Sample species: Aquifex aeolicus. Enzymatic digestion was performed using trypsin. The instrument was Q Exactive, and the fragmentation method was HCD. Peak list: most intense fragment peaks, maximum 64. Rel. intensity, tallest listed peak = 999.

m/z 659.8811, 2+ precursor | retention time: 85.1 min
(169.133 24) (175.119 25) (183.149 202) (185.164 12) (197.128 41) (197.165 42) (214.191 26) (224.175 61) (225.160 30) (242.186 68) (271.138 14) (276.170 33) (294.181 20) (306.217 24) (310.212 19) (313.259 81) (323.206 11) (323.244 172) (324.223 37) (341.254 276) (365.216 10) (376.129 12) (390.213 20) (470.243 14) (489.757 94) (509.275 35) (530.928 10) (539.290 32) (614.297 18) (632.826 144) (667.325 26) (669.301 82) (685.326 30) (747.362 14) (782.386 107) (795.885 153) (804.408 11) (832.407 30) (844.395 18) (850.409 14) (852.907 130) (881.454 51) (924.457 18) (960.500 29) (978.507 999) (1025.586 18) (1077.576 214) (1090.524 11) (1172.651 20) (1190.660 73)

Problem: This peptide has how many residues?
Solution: 12 amino acid residues.

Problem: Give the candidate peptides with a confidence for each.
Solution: KLVPVLC(cam)GSAFK
Reliability: almost certain, 99%

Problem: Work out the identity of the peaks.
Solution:
mz,ion
169.133,internal VP-CO
197.128,internal VP
214.191,a2+
224.175,b2-H2O+
225.160,b2-NH3+
242.186,b2+
276.170,y2-H2O+
294.181,y2+
310.212,internal LVP
313.259,a3+
323.244,b3-H2O+
341.254,b3+
365.216,y3+
376.129,internal C(cam)GSA
470.243,internal PVLC(cam)
489.757,y9++
509.275,y5+
539.290,y10++
614.297,internal PVLC(cam)GS
669.301,y6+
782.386,y7+
881.454,y8+
960.500,y9-H2O+
978.507,y9+
1025.586,b10+
1077.576,y10+
1172.651,b11+
1190.660,y11+